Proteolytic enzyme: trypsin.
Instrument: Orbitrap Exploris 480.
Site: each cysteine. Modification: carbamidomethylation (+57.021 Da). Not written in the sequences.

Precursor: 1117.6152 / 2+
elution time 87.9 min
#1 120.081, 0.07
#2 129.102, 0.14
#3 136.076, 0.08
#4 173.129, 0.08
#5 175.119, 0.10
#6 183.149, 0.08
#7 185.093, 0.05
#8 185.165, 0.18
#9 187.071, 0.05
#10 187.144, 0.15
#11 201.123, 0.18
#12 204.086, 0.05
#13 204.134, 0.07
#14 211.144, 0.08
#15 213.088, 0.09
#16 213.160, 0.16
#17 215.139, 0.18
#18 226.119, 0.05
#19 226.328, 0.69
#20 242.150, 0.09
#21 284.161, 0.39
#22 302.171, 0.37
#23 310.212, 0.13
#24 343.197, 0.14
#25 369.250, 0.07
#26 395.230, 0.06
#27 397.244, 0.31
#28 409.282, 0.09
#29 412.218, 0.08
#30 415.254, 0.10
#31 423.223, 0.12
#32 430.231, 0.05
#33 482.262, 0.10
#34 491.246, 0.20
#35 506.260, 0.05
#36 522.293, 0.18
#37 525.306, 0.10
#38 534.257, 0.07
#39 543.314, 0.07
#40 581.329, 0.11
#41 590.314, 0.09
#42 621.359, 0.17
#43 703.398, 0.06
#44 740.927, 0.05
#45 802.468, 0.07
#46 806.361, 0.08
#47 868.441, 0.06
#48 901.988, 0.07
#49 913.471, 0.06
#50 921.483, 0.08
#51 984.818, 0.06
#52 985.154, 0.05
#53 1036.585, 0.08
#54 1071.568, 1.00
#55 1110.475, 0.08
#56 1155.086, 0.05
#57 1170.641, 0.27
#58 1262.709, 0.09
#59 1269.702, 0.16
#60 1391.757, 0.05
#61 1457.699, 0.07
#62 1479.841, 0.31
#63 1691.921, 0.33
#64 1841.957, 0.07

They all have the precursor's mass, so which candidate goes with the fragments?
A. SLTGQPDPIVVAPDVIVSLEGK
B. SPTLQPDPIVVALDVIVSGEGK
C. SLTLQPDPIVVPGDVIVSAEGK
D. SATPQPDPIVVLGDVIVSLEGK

C - SLTLQPDPIVVPGDVIVSAEGK.

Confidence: 99%
Assignments: 204.134 = y2, 491.246 = y5, 590.314 = y6, 703.398 = y7, 802.468 = y8, 1071.568 = y11, 1170.641 = y12, 1269.702 = y13, 1479.841 = y15, 1691.921 = y17, 201.123 = b2, 302.171 = b3, 415.254 = b4, 543.314 = b5, 129.102 = y1-H2O, 901.988 = y18-NH3++, 284.161 = b3-H2O, 397.244 = b4-H2O, 525.306 = b5-H2O, 173.129 = a2, 183.149 = int PI-CO, 185.093 = int PD-CO, 185.165 = int IV-CO, 187.071 = int EG, 187.144 = int LT-CO, 211.144 = int PI, 213.088 = int PD, 213.160 = int IV, 215.139 = int LT, 226.119 = int QP, 242.150 = int LQ, 310.212 = int PIV, 343.197 = int TLQ, 409.282 = int PIVV, 423.223 = int PDPI, 482.262 = int PGDVI, 522.293 = int PDPIV, 581.329 = int PGDVIV, 621.359 = int PDPIVV